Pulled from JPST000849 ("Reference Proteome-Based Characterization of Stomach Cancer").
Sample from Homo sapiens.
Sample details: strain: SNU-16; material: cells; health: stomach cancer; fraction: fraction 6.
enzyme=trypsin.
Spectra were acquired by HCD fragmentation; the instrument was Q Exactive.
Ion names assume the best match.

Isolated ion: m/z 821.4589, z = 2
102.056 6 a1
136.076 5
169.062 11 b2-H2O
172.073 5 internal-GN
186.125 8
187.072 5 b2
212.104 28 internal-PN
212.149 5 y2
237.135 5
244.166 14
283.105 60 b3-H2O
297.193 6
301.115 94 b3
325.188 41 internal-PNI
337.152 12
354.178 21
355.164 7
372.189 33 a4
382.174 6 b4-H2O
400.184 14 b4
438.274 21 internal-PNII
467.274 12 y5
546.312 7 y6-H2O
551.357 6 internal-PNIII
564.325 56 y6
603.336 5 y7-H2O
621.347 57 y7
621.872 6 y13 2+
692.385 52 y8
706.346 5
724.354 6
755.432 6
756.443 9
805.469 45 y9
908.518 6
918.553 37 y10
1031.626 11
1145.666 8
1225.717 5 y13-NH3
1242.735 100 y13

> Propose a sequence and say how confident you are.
{"EGNVPNIIIAGPPGTGK(+8.01)": "99%"}